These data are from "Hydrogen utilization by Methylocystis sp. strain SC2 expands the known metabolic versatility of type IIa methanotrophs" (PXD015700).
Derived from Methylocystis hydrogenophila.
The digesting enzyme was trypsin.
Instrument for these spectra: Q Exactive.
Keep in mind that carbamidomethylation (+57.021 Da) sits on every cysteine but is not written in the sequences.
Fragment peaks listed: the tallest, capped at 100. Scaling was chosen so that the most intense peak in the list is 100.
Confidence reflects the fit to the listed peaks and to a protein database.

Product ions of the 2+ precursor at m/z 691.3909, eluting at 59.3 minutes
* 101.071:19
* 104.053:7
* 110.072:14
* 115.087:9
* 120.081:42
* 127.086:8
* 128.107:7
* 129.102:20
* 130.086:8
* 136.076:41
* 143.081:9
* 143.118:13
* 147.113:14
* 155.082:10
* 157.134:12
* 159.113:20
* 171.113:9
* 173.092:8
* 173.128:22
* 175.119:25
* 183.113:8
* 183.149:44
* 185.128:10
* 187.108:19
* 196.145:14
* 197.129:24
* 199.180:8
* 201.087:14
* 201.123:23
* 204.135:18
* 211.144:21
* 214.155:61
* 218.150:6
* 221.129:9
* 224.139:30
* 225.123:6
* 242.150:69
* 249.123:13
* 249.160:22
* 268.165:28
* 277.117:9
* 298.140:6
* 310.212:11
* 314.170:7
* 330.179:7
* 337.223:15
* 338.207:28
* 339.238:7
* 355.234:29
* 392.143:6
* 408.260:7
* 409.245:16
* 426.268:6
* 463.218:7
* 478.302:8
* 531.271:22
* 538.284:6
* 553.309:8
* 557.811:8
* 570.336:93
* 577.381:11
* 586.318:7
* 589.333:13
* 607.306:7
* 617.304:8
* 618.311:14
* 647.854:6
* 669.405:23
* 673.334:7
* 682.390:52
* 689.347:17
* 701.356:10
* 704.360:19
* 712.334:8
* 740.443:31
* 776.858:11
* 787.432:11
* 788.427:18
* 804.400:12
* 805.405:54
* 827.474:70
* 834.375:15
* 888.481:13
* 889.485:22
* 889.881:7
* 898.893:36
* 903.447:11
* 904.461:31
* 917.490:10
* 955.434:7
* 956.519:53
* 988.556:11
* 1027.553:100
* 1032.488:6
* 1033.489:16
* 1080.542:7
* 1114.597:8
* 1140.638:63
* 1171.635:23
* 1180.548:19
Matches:
- QLIAESAVPQAVR, probability 99%
Mass error: -3.8 ppm
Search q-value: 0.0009
From protein: Anthranilate synthase component 1 (trpE, A0A3G8M4E3)
Residues: 110-122
Observed mass: 1380.767 Da
Order not shown by the fragments: Q1-L2, P9-V12
Marked peaks:
* 175.119 = y1 +R
* 570.336 = y5
* 669.405 = y6 +V
* 740.443 = y7 +A
* 827.474 = y8 +S
* 956.519 = y9 +E
* 1027.553 = y10 +A
* 1140.638 = y11 +I
* 242.150 = b2 +QL
* 355.234 = b3 +I
* 426.268 = b4 +A
* 553.309 = y5-NH3
* 224.139 = b2-H2O
* 225.123 = b2-NH3
* 337.223 = b3-H2O
* 338.207 = b3-NH3
* 408.260 = b4-H2O
* 409.245 = b4-NH3
* 538.284 = b5-NH3
* 101.071 = a1
* 214.155 = a2
* 682.390 = precursor-H2O++
* 143.118 = internal-AV-CO
* 157.134 = internal-IA-CO
* 171.113 = internal-AV
* 173.092 = internal-AE-CO
* 185.128 = internal-IA
* 197.129 = internal-VP
* 201.087 = internal-AE
* 268.165 = internal-AVP
* 314.170 = internal-IAE
Probable second peptide in the scan: VTFEDVAGVDEAK (2+, m/z 690.34): y1 147.113, b2 201.123, y2 218.150, y6 618.311, y7 689.347, y9 903.447, y10 1032.488, b10 1033.489